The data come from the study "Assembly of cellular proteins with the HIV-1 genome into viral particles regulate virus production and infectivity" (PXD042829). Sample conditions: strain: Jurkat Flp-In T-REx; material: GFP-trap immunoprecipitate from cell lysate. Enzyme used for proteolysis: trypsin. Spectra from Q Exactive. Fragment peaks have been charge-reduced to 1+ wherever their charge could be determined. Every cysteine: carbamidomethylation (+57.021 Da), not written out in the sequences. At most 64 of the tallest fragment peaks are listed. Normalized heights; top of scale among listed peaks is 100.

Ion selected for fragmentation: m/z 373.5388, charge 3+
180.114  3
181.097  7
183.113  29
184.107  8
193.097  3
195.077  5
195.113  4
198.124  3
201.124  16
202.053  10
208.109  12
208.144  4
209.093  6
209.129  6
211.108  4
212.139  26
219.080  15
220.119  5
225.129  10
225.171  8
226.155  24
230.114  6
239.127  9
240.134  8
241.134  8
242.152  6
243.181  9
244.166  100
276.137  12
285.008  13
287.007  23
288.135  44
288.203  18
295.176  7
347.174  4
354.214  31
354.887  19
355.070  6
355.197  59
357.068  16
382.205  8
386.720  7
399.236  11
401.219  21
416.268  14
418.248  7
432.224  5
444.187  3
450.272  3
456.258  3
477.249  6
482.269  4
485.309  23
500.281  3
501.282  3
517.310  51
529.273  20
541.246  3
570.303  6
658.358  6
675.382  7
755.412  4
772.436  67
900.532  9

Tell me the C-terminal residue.
Lysine (K)

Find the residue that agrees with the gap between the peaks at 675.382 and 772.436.
The match is proline (P): gap 97.054, residue mass 97.053.

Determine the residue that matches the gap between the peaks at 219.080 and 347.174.
Observed difference: 128.094. Matching residue: lysine (K). Residue mass: 128.095.

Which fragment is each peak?
ion	m/z
y2 +PK	244.17
y4 +IQ	485.31
y5 +W(kyn)	675.38
y6 +P	772.44
y6²⁺	386.72
y7 +K	900.53
b2 +AM(ox)	219.08
b3 +K	347.17
y2-H2O	226.16
y3-H2O	354.21
y3-NH3	355.20
y5-NH3	658.36
y6-NH3	755.41
b5-CH4SO	570.30
int PW(kyn)I	401.22
int W(kyn)IQ	432.22
int PW(kyn)IQ	529.27

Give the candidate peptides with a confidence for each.
1. AM(ox)KPW(kyn)IQPK - 0.90

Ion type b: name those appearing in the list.
b2 and b3.

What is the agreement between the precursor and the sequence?
Calculated m/z: 373.5391; error: -0.7 ppm.

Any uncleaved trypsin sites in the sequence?
The peptide contains none.